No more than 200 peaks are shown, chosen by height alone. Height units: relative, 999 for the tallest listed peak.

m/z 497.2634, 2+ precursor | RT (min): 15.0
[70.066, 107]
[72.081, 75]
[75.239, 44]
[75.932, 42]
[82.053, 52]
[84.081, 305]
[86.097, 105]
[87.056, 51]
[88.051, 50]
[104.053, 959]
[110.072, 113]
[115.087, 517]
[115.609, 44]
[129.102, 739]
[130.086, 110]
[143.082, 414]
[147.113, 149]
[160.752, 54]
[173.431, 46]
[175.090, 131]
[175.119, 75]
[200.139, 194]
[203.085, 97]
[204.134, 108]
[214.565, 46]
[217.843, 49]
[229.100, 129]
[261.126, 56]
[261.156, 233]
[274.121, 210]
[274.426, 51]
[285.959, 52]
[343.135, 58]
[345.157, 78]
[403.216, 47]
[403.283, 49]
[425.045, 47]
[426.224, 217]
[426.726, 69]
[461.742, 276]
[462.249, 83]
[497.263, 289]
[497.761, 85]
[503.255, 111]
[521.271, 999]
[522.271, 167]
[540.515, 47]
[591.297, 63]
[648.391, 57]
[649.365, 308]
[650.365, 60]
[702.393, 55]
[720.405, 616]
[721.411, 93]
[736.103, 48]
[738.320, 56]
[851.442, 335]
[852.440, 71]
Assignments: 521.271 = y(5) | 104.053 = imm. M | 129.102 = y(1)-H2O | 720.405 = y(7) | 115.087 = a(2) | 143.082 = b(2) | 851.442 = y(8) | 649.365 = y(6) | 84.081 = imm. K-NH3 | 497.263 = precursor++ | 461.742 = y(9)++ | 261.156 = y(3) | 426.224 = y(8)++ | 274.121 = b(3) | 200.139 = int. AK | 522.271 = y(5) iso1 | 147.113 = y(1) | 175.090 = int. AM-CO | 130.086 = y(1)-NH3 | 204.134 = y(2) | 70.066 = imm. P | 203.085 = int. AM | 721.411 = y(7) iso1 | 497.761 = precursor++ iso1 | 345.157 = b(4) | 852.440 = y(8) iso1 | 426.726 = y(8)++ iso1 | 650.365 = y(6) iso1
Match: AAMAKPYGGK (prob. 99%)
Modified residues: none
Formula: C44H72N12O12S
Theoretical neutral mass: 992.5113 Da
Precursor mass error: +0.9 ppm
Intensity explained: 81%
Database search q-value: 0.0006
Protein: Uncharacterized protein (HMP0721_1535, E6MHQ0)
Order not fixed by the main ion series: P6-Y7

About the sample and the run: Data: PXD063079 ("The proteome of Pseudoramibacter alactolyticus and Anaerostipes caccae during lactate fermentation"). Species listed for the study: Anaerostipes caccae and Pseudoramibacter alactolyticus. Conditions of this sample: material: cells; time: mid-exponential phase. Protease for the digest: trypsin. Spectra were recorded on Q Exactive using HCD fragmentation.